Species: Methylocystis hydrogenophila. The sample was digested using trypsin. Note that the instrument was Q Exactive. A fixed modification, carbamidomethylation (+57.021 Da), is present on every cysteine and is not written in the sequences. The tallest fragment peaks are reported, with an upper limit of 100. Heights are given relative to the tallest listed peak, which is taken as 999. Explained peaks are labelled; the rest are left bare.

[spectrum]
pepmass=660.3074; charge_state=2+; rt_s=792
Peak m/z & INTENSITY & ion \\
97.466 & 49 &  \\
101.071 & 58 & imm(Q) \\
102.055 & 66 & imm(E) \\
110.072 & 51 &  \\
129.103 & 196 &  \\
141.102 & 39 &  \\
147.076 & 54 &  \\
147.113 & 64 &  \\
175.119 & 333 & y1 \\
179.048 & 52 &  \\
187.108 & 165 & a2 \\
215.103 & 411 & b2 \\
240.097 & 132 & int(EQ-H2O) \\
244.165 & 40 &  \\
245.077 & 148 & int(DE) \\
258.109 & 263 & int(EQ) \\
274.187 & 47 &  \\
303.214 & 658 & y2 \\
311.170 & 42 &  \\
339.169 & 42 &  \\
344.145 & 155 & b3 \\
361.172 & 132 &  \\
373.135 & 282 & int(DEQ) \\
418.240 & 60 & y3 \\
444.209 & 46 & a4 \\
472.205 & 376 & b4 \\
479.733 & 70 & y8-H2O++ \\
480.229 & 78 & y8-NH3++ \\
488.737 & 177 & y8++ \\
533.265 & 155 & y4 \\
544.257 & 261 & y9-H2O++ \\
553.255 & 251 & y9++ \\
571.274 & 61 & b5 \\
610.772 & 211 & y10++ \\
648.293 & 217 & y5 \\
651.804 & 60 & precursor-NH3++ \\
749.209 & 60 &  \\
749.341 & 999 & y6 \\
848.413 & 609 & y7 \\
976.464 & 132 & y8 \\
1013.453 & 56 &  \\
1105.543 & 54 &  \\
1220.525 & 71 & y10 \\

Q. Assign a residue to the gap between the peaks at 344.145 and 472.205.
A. The difference is 128.060, which corresponds to glutamine (Q), residue mass 128.059.

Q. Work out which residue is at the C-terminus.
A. R, arginine.

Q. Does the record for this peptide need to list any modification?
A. No, nothing to report.

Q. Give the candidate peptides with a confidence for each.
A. VDEQVTDDDKR, confident, 99%

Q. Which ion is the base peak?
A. Identity of m/z 749.341: y6 - the last 6 residues (TDDDKR), charge 1+.

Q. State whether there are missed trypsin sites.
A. Cleavage was missed after K10, for a total of 1.